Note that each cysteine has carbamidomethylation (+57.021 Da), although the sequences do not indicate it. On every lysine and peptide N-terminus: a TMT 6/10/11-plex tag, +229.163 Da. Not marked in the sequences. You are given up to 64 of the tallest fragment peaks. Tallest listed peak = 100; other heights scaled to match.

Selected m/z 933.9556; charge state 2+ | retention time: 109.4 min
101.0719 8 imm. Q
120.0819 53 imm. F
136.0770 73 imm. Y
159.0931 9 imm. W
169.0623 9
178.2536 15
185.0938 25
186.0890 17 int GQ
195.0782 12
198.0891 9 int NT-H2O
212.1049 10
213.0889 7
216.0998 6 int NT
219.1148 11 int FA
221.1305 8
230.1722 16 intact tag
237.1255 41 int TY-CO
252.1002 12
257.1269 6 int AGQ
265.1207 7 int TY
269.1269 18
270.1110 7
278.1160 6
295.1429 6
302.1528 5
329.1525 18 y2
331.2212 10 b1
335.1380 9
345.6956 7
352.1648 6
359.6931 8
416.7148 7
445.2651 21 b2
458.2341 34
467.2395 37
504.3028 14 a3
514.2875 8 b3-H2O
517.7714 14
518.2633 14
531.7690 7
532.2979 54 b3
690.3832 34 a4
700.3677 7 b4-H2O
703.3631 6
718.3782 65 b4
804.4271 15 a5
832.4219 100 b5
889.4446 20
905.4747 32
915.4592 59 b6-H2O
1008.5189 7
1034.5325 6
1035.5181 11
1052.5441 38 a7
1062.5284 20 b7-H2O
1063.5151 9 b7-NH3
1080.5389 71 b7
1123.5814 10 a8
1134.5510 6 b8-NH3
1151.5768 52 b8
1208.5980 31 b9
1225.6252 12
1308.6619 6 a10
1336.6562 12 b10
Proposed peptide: TNSWNTFAGQTTYF (confidence 0.99)
PTMs: only the fixed ones
Chemical formula: C83[13C]4H120N19[15N]O26
Theoretical neutral mass: 1865.8787 Da
Precursor error: +9.6 ppm
Share of listed intensity explained: 71%
Protein's organism: Desulfitobacterium hafniense
Precursor neutral mass: 1865.897 Da
Order not fixed by the main ion series: T6-F7, Y13-F14

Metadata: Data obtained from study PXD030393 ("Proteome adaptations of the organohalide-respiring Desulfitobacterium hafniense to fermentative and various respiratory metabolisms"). Biological source: Desulfitobacterium hafniense DCB-2. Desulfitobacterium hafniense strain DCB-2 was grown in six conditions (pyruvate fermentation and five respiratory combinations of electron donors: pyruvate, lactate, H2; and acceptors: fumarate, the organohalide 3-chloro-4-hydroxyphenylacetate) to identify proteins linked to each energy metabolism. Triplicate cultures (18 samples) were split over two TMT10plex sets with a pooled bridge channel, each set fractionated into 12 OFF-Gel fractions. Experimental condition: strain: DCB-2; material: cells; extract: OFF-Gel peptide fraction; fraction: 07. Proteolytic enzyme: trypsin. Fragment spectra were generated by HCD and measured on Orbitrap Fusion Lumos.